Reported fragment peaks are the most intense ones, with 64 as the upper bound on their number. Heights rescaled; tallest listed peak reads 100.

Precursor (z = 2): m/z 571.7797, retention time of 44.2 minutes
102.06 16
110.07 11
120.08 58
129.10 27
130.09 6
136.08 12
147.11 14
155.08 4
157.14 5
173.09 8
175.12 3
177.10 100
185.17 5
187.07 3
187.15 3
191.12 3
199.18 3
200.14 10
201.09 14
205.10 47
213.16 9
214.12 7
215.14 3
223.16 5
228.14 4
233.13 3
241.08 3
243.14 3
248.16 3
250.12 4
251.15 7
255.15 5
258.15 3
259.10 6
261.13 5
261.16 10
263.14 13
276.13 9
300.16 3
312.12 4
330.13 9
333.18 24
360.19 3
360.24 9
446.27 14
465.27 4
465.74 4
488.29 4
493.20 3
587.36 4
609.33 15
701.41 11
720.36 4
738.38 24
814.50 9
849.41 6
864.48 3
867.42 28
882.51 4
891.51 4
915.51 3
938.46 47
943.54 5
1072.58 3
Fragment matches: 147.11 [y1 +K] | 333.18 [y3 +GE] | 446.27 [y4 +L] | 609.33 [y5 +Y] | 738.38 [y6 +E] | 867.42 [y7 +E] | 938.46 [y8 +A] | 205.10 [b2 +GF] | 276.13 [b3 +A] | 129.10 [y1-18] | 130.09 [y1-17] | 258.15 [y2-18] | 720.36 [y6-18] | 849.41 [y7-18] | 177.10 [a2] | 173.09 [int. AE-28] | 187.07 [int. GE] | 201.09 [int. AE] | 241.08 [int. EE-18] | 259.10 [int. EE] | 300.16 [int. LGE] | 312.12 [int. AEE-18] | 330.13 [int. AEE] | 493.20 [int. AEEY] | 102.06 [immonium E] | 120.08 [immonium F] | 136.08 [immonium Y]
Proposed peptides: {"GFAEEYLGEK": "near certain, 99%"}
Molecular formula: C52H75N11O18
Calculated monoisotopic mass: 1141.5292 Da
Precursor error: +13.7 ppm
Matched intensity: 72%
Bond coverage: 7 of 9
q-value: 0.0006
Observed mass: 1141.545 Da

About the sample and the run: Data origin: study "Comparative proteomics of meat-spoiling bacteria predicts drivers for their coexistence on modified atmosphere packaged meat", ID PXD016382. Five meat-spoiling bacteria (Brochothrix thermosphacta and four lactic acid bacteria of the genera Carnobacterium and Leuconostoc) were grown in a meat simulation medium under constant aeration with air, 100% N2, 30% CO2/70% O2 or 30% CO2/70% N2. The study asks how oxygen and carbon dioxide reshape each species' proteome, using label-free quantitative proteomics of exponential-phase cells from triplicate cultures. Experimental condition: material: bacterial cells; medium: meat simulation medium; time: exponential growth phase. The protease here was trypsin. Fragmentation: HCD; instrument: Q Exactive HF-X.